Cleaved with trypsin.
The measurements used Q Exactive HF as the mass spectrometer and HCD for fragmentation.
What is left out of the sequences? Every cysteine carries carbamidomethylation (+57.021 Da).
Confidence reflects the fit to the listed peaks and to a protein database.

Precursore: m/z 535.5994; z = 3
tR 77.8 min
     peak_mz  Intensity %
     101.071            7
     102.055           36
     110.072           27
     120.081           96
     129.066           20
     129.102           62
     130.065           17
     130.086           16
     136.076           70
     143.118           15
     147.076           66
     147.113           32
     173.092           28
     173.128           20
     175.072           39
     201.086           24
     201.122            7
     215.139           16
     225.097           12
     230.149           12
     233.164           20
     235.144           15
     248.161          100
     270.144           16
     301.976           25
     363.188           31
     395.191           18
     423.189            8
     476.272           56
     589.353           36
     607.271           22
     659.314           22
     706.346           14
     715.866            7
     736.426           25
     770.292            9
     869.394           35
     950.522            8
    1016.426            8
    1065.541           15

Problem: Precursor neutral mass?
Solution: Evaluating 3 × (m/z − 1.00728) gives 1603.776 Da.

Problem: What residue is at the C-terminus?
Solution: Lysine (K).

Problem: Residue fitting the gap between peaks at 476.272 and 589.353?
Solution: A residue mass of 113.084, that of leucine or isoleucine (L/I), matches the observed gap of 113.081.

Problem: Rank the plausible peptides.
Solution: SSLN(+0.98)HDDVFILDTK - highly likely, 95%

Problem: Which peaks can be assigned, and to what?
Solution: 110.072: imm H; 120.081: imm F; 129.102: y(1)-18; 130.086: y(1)-17; 147.076: a(2); 147.113: y(1); 173.092: y(3)-18^2+; 173.128: internal SL-28; 175.072: b(2); 201.122: internal SL; 230.149: y(2)-18; 248.161: y(2); 270.144: b(3)-18; 363.188: y(3); 476.272: y(4); 589.353: y(5); 659.314: y(11)^2+; 715.866: y(12)^2+; 736.426: y(6); 770.292: b(7); 950.522: y(8); 1016.426: b(9); 1065.541: y(9)